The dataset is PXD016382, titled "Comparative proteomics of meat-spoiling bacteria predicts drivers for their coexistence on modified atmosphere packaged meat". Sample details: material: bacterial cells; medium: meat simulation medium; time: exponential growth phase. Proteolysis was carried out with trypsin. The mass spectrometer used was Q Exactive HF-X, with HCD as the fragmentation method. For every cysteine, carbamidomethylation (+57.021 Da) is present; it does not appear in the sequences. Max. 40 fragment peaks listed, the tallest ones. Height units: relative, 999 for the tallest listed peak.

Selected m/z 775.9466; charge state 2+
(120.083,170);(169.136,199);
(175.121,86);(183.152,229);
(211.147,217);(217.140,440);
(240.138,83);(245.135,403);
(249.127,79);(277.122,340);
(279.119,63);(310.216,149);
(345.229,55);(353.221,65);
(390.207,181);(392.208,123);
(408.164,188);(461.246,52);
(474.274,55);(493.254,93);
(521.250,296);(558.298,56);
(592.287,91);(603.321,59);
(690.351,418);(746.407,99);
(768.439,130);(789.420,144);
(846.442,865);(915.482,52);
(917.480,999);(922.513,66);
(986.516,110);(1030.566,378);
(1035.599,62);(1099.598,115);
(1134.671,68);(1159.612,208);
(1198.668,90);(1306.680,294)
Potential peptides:
  AAPIVLAM[+15.9949]PIYTFK | 0.90
PTMs: oxidation on M8; Calculated mass: 1549.8578 Da; Precursor mass error: +13.4 ppm; Source protein: Peptidase (CNY62_04240, A0A1D2LLK9); Position in protein: 156-169; Protein's organism: Brochothrix thermosphacta; Precursor neutral mass: 1549.879 Da; Order not shown by the fragments: A1-P3, P9-I10, Y11-K14
Fragment assignments:
558.30,y4
768.44,y6 +PI
915.48,y7 +M[+15.9949]
986.52,y8 +A
1099.60,y9 +L
1198.67,y10 +V
240.14,b3 +AAP
353.22,b4 +I
922.51,y8-CH4SO
1035.60,y9-CH4SO
1134.67,y10-CH4SO
120.08,Imm-F
Apparently also in the isolation window: IMFEIAGVSEEVAR/2 at m/z 775.91, with y1 175.12, b2 245.14, y3 345.23, b3 392.21, y4 474.27, b4 521.25, y5 603.32, y6 690.35, y7 789.42, y8 846.44, y9 917.48, y10 1030.57, y11 1159.61, y12 1306.68